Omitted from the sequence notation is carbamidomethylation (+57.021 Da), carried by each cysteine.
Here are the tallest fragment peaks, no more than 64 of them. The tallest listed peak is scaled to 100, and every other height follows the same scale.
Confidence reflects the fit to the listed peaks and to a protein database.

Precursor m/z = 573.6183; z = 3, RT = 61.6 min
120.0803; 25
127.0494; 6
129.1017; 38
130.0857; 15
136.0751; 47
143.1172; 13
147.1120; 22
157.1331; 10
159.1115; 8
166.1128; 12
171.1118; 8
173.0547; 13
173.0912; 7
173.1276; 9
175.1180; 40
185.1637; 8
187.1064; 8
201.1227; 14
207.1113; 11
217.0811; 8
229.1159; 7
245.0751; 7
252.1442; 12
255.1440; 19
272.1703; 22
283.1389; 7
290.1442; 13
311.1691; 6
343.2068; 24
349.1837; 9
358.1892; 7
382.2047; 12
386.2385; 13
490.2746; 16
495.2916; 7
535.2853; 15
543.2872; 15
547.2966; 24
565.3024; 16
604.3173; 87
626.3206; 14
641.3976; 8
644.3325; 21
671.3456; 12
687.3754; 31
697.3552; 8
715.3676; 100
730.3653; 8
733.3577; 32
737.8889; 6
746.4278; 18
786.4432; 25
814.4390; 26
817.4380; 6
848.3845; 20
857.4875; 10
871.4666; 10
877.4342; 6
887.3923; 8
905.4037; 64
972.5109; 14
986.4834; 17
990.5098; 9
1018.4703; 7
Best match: SRGLETAVGDEGGFAPR
Estimated confidence: confident, 99%
Formula: C72H115N23O26
Theoretical neutral mass: 1717.8384 Da
Share of listed intensity explained: 63%
Backbone bonds with an ion: 12 of 16
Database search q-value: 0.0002
Measured neutral mass: 1717.833 Da
Peak annotations:
175.1180 → y1
272.1703 → y2
343.2068 → y3
490.2746 → y4
547.2966 → y5
604.3173 → y6
733.3577 → y7
848.3845 → y8
905.4037 → y9
543.2872 → b5
644.3325 → b6
715.3676 → b7
358.1892 → b7^2
814.4390 → b8
871.4666 → b9
986.4834 → b10
255.1440 → y2-NH3
887.3923 → y9-H2O
626.3206 → b6-H2O
697.3552 → b7-H2O
349.1837 → b7-H2O^2
687.3754 → a7
786.4432 → a8
143.1172 → int(GL-CO)
171.1118 → int(GL)
173.0547 → int(GD)
173.0912 → int(TA)
217.0811 → int(DE-CO)
245.0751 → int(DE)
120.0803 → imm. F

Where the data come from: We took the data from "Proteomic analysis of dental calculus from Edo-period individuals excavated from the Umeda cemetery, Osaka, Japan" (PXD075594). Experimental condition: organism: Homo sapiens; material: dental calculus (archaeological). Proteolysis was carried out with trypsin. For these measurements the instrument was Q Exactive Plus and fragmentation was done by HCD.